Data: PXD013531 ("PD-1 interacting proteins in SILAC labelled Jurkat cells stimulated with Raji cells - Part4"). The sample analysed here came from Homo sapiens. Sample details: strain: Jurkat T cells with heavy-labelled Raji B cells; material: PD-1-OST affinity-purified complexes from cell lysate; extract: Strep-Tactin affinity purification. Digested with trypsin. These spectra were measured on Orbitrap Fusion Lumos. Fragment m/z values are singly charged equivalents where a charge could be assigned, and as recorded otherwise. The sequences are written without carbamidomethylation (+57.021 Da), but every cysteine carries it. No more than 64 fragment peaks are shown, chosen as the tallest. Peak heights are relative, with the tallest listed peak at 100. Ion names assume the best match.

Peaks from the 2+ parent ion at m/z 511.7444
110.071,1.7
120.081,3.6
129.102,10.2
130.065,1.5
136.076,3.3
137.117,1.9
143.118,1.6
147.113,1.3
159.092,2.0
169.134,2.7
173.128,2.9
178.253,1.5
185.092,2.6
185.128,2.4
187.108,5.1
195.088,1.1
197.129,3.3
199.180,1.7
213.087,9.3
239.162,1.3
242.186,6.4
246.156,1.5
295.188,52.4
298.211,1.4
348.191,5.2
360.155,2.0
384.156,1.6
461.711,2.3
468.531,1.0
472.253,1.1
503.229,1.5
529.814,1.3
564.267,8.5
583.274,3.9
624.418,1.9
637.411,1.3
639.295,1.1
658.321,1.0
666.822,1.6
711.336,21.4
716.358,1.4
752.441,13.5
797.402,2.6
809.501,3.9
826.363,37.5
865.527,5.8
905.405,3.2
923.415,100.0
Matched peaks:
mz,ion
185.128,y1
348.191,y2
564.267,y4
711.336,y5
826.363,y6
923.415,y7
197.129,b2
905.405,y7-H2O
169.134,a2
503.229,parent-NH3++
185.092,internal-PD-CO
213.087,internal-PD
360.155,internal-PDF
120.081,imm. F
136.076,imm. Y
Suggested sequence: VPDFSEYR[Label:13C(6)15N(4)] (near certain)
Formula: C40[13C]6H65N7[15N]4O15; Monoisotopic mass: 1021.4744 Da; Bonds covered: 6 of 7; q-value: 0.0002; Residues whose order the peaks leave open: S5-E6